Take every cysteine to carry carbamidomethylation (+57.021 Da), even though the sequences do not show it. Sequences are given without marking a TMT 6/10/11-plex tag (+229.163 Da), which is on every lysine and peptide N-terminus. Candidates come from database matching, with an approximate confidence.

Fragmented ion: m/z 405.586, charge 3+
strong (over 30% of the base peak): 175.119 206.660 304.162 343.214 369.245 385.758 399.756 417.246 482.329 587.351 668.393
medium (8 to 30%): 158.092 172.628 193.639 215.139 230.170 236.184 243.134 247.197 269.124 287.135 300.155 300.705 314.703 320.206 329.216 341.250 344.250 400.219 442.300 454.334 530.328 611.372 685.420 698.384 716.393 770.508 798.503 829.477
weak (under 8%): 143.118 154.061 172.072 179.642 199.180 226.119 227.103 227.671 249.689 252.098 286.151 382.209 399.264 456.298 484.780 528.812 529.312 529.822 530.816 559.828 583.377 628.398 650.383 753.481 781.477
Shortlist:
1) RIEGLIER 99%
Mods: only the fixed ones
Elemental formula: C50[13C]4H96N15[15N]O15
Theoretical neutral mass: 1213.7346 Da
Intensity explained: 57%
Backbone bonds with an ion: 7 of 7
Fragment assignments: y1 (175.119), y2 (304.162), y3 (417.246), y4 (530.328), y5 (587.351), y6 (716.393), y7 (829.477), b1++ (193.639), b3 (628.398), b3++ (314.703), b4 (685.420), b4++ (343.214), b5 (798.503), b5++ (399.756), b6++ (456.298), y1-NH3 (158.092), y2-H2O (286.151), y2-NH3 (287.135), y3-NH3 (400.219), y6-H2O (698.384), b2-NH3 (482.329), b3-NH3 (611.372), b4-NH3 (668.393), b5-NH3 (781.477), a5 (770.508), int IE-CO (215.139), int IE (243.134), int IEG (300.155), cleaved tag (230.170)

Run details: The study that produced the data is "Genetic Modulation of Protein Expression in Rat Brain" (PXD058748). The biological material was derived from Rattus norvegicus. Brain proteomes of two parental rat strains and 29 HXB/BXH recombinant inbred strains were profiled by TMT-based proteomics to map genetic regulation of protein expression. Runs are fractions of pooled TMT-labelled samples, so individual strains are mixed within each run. Sample details: material: whole brain. The peptides result from digestion with trypsin. Run on Orbitrap Fusion, fragmented with HCD.